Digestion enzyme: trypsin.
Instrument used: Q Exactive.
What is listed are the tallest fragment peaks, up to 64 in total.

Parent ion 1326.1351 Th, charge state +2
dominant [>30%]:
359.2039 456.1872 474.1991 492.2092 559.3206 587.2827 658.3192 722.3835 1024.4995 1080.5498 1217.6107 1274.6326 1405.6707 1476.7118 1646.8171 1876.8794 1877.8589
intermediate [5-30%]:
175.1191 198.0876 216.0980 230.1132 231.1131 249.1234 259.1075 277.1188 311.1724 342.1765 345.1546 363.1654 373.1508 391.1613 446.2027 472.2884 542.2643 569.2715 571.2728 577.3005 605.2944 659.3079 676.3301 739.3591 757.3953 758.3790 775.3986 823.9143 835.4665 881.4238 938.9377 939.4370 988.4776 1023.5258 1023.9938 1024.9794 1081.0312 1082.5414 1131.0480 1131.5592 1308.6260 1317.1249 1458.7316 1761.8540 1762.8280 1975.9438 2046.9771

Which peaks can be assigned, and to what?
175.1191 -> y1, 359.2039 -> y3, 472.2884 -> y4, 559.3206 -> y5, 722.3835 -> y6, 835.4665 -> y7, 1023.5258 -> y9, 1080.5498 -> y10, 1217.6107 -> y11, 1274.6326 -> y12, 1405.6707 -> y13, 1476.7118 -> y14, 1646.8171 -> y16, 823.9143 -> y16^2+, 1761.8540 -> y17, 881.4238 -> y17^2+, 1876.8794 -> y18, 938.9377 -> y18^2+, 1975.9438 -> y19, 988.4776 -> y19^2+, 2046.9771 -> y20, 1023.9938 -> y20^2+, 1131.0480 -> y22^2+, 277.1188 -> b2, 391.1613 -> b3, 492.2092 -> b4, 605.2944 -> b5, 676.3301 -> b6, 775.3986 -> b7, 342.1765 -> y3-NH3, 259.1075 -> b2-H2O, 373.1508 -> b3-H2O, 474.1991 -> b4-H2O, 587.2827 -> b5-H2O, 658.3192 -> b6-H2O, 659.3079 -> b6-NH3, 757.3953 -> b7-H2O, 758.3790 -> b7-NH3, 249.1234 -> a2, 363.1654 -> a3, 577.3005 -> a5, 1317.1249 -> prec-H2O^2+, 198.0876 -> int NT-H2O, 216.0980 -> int NT, 939.4370 -> y18^2+ iso1, 1024.4995 -> y20^2+ iso1, 1131.5592 -> y22^2+ iso1

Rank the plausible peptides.
  EFNTIAVDDGIAMGHGGMLYSLPSR | 99%